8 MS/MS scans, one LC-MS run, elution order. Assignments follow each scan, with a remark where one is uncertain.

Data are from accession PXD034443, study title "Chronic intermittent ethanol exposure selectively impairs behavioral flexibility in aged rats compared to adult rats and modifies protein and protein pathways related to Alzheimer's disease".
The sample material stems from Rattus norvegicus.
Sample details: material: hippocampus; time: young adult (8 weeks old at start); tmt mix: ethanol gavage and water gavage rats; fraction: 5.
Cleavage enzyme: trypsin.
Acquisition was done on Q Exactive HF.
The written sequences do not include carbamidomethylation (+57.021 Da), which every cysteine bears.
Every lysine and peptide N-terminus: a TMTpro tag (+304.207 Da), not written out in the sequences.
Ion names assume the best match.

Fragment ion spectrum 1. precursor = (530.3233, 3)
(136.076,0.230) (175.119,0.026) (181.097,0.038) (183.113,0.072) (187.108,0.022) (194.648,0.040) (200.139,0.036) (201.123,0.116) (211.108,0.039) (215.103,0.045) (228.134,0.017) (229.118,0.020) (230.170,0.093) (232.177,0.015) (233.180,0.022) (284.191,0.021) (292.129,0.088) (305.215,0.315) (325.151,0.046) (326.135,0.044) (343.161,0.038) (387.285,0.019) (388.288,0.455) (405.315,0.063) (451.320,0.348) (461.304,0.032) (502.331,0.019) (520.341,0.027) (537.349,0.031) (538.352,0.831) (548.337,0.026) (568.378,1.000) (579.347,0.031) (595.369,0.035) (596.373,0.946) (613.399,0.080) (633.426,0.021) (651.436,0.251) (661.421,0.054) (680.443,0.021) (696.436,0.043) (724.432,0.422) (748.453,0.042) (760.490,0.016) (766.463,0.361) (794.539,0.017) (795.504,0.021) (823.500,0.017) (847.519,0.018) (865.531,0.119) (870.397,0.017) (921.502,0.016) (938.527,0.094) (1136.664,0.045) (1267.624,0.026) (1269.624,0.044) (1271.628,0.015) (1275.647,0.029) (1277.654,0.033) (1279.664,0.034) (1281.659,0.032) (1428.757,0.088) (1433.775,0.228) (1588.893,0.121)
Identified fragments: none
Ranked matches: no confident match

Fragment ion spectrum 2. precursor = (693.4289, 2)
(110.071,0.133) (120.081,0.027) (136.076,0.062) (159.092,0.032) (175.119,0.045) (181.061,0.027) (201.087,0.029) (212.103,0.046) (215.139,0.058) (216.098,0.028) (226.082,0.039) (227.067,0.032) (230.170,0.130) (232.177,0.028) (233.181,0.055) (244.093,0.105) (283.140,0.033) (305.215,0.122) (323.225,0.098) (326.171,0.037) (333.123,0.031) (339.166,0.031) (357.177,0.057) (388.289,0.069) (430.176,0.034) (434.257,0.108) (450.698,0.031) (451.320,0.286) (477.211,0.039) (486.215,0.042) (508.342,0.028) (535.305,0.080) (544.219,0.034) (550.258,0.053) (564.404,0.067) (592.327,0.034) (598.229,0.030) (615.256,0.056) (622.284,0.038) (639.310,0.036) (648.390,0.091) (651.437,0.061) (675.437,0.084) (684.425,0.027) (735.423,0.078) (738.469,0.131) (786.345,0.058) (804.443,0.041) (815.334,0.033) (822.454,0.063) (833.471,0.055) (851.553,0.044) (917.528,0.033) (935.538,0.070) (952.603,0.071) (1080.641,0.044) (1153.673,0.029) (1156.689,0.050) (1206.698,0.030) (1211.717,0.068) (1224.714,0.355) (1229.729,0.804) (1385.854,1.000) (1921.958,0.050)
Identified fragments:
451.32: y_1
564.40: y_2
651.44: y_3
738.47: y_4
851.55: y_5
952.60: y_6
434.26: b_1
535.31: b_2
648.39: b_3
735.42: b_4
822.45: b_5
935.54: b_6
804.44: b_5-H2O
917.53: b_6-H2O
684.43: precursor-H2O^2+
1385.85: precursor
305.22: intact tag
Ranked matches:
  ETISSLK (95%)
Modifications: only the fixed ones; Error: +0.7 ppm; Order not shown by the fragments: none

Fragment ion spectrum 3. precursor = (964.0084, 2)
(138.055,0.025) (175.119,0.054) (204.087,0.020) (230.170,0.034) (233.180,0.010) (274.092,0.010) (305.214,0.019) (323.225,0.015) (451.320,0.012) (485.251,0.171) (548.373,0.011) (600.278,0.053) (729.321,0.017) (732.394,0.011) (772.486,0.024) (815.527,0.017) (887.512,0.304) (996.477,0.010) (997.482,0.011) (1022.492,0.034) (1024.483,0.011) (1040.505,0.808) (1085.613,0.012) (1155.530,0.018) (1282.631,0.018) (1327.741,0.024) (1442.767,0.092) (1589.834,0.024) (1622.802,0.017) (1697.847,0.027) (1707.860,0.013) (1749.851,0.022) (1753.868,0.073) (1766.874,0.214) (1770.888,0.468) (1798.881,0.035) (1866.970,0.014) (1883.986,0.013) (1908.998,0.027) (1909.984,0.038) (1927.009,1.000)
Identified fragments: none
Ranked matches: unknown

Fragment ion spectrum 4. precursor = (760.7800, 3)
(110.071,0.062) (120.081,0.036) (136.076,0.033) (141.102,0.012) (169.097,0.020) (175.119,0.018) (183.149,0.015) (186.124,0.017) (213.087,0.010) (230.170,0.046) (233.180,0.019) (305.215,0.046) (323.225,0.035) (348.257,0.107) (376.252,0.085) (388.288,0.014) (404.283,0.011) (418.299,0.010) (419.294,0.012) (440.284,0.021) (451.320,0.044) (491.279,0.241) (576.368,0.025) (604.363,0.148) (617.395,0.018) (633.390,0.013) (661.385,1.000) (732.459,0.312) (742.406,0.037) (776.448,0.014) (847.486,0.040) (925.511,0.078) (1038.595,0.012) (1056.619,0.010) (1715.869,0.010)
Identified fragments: none
Ranked matches: unassigned

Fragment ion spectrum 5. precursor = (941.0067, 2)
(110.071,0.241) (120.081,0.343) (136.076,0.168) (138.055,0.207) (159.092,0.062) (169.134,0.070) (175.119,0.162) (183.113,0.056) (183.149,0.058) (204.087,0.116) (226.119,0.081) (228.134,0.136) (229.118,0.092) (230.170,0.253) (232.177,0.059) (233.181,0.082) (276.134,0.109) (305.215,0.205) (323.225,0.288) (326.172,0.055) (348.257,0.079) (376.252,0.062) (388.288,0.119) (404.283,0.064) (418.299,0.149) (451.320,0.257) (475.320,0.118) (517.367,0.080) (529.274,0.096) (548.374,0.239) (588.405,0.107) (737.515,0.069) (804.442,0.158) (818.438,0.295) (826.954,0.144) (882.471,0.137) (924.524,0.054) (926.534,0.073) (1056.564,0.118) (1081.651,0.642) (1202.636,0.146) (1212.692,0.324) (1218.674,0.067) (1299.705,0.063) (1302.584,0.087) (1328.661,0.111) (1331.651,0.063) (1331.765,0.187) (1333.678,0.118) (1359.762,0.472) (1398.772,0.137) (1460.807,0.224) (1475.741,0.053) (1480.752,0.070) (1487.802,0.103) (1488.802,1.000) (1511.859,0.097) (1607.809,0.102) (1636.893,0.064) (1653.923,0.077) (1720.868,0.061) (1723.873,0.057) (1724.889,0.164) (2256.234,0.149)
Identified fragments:
737.52: b_1
1081.65: b_4
1212.69: b_5
1359.76: b_6
1488.80: b_7
818.44: b_8^2+
882.47: b_9^2+
228.13: y_2-H2O
229.12: y_2-NH3
1331.77: a_6
1460.81: a_7
120.08: imm(F)
305.22: intact tag
Ranked matches:
  KQTDMFEFQV (85%)
  other (15%)
Modifications: only the fixed ones; Error: -0.6 ppm; Order not shown by the fragments: Q2-D4

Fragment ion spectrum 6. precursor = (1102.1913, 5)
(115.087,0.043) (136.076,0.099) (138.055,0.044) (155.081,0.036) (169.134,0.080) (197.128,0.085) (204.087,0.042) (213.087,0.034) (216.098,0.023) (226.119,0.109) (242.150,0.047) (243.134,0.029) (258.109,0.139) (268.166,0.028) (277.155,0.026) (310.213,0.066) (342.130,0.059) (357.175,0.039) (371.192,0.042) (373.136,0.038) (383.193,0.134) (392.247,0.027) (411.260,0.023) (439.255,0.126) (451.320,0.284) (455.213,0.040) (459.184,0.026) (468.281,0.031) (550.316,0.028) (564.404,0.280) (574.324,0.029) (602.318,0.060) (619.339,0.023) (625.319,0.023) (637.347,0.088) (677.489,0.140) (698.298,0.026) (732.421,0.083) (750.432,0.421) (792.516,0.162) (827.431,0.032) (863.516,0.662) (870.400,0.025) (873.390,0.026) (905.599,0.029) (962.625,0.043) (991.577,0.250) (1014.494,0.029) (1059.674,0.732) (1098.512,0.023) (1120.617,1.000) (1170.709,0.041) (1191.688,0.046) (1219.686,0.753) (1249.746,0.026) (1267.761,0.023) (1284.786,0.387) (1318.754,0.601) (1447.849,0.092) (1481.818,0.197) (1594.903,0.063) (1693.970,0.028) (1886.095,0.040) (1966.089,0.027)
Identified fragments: none
Ranked matches: not identified

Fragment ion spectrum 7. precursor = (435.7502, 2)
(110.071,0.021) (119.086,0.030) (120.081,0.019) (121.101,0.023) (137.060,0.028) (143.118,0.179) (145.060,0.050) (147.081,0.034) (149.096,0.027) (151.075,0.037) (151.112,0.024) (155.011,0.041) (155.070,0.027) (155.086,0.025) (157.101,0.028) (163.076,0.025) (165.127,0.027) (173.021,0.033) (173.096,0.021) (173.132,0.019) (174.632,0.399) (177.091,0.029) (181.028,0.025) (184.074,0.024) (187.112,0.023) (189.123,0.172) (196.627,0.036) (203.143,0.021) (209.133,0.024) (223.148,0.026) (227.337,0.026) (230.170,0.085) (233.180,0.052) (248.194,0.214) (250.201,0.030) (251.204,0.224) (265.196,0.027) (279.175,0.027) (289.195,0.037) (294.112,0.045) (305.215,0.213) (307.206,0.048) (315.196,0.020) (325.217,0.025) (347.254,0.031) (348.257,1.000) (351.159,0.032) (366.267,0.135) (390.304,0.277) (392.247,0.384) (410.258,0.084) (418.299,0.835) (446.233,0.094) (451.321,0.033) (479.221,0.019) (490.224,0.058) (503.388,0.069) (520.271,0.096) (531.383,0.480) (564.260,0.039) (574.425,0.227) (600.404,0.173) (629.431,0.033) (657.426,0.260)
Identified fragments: none
Ranked matches: unassigned

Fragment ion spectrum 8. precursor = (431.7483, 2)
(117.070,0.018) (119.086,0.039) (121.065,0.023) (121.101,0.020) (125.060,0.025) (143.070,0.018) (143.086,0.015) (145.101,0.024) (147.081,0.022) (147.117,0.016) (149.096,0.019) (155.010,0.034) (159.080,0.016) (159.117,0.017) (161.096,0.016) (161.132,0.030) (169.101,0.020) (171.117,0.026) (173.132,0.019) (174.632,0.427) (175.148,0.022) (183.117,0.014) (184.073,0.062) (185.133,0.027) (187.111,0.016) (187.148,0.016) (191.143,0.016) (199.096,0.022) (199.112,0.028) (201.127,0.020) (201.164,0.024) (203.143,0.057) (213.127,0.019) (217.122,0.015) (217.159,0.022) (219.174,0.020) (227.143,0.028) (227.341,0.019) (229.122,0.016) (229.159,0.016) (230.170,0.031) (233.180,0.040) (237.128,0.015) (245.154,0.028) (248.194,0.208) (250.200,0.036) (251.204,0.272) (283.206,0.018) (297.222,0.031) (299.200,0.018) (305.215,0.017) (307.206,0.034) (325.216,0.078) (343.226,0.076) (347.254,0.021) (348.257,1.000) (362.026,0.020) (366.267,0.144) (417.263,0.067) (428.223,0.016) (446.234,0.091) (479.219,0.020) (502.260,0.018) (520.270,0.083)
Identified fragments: none
Ranked matches: unassigned